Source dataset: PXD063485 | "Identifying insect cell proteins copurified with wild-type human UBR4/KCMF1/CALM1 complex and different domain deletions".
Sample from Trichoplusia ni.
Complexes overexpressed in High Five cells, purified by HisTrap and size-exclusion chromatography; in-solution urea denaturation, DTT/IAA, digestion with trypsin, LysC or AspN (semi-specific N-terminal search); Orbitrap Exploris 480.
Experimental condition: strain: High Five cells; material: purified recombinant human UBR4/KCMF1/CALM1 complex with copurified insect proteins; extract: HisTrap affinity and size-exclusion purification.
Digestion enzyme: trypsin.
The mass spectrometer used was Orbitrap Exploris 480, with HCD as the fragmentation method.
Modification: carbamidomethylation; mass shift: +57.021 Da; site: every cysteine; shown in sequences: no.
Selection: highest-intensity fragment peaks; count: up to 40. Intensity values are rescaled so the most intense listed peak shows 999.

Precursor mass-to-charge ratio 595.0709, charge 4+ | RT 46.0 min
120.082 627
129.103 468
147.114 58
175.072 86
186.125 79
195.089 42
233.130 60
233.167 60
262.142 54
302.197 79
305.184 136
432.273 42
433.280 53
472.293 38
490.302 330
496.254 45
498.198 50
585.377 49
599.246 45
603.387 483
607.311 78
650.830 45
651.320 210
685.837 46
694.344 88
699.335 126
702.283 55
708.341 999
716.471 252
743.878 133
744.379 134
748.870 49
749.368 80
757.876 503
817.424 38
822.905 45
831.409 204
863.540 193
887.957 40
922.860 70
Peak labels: 708.341 [b13++], 120.082 [imm(F)], 757.876 [b14++], 603.387 [y6], 129.103 [y1-H2O], 490.302 [y5], 716.471 [y7], 651.320 [b12++], 831.409 [b15++], 863.540 [y8], 305.184 [y3], 699.335 [b13-H2O++], 175.072 [a2], 749.368 [b14-NH3++], 186.125 [int. GK], 302.197 [y6++], 147.114 [y1], 433.280 [y4], 498.198 [b5], 748.870 [b14-H2O++], 585.377 [y6-H2O], 599.246 [b6], 822.905 [b15-NH3++], 195.089 [int. GH], 432.273 [y8++], 887.957 [b16++], 472.293 [y5-H2O]
Proposed sequence: DSTGHTFATRLNNVFIIGKGTK
Est. probability: 0.99
Close rivals: n/a
Formula: C105H169N31O32
Error: -0.2 ppm
Matched intensity: 86%
Bond coverage: 11 of 21
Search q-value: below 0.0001
From protein: 40S ribosomal protein S4 (LOC113495374, A0A7E5VNH5)